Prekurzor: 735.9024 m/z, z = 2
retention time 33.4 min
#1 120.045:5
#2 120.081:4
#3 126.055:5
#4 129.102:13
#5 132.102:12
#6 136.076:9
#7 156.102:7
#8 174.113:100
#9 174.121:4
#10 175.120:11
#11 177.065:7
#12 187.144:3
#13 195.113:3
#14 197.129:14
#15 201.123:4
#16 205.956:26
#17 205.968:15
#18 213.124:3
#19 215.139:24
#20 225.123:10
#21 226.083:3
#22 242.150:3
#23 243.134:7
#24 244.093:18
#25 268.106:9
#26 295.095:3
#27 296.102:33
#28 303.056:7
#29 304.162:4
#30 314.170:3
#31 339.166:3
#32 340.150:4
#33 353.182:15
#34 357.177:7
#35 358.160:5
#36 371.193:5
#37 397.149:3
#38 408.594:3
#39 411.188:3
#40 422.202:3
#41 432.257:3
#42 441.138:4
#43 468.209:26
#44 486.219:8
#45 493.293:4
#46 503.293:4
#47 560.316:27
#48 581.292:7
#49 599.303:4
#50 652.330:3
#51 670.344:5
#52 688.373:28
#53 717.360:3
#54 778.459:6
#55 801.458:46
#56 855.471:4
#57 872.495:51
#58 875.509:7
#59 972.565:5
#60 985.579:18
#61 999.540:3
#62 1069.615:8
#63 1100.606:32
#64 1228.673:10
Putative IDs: {"ELQDLALQGAKER": 0.99}
PTMs: none
Precursor error: +4.4 ppm
Cleavages seen: 11 of 12
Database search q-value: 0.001
Source protein: Chromogranin-A (CHGA, P10645)
Taxon: Homo sapiens
Stretches of unproven order: E1-L2
Explained peaks:
  175.120 y(1)
  215.139 a(2)
  225.123 b(2)-H2O
  242.150 internal LQ
  243.134 b(2)
  244.093 internal QD
  304.162 y(2)
  353.182 b(3)-H2O
  357.177 internal LQD
  371.193 b(3)
  432.257 y(3)
  468.209 b(4)-H2O
  486.219 b(4)
  493.293 y(9)(2+)
  503.293 y(4)
  560.316 y(5)
  581.292 b(5)-H2O
  599.303 b(5)
  652.330 b(6)-H2O
  670.344 b(6)
  688.373 y(6)
  801.458 y(7)
  855.471 y(8)-NH3
  872.495 y(8)
  985.579 y(9)
  1100.606 y(10)
  1228.673 y(11)

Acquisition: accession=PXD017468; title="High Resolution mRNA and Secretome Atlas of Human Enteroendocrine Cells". Sample organism: Homo sapiens. Recorded for this sample: material: organoid conditioned medium; treatment: forskolin; dose: 10 µM; time: 24 h secretion after 5 days differentiation; extract: 10 kDa filtrate, endogenous peptides. Proteins were cut into peptides with trypsin. Setup: Q Exactive HF, HCD.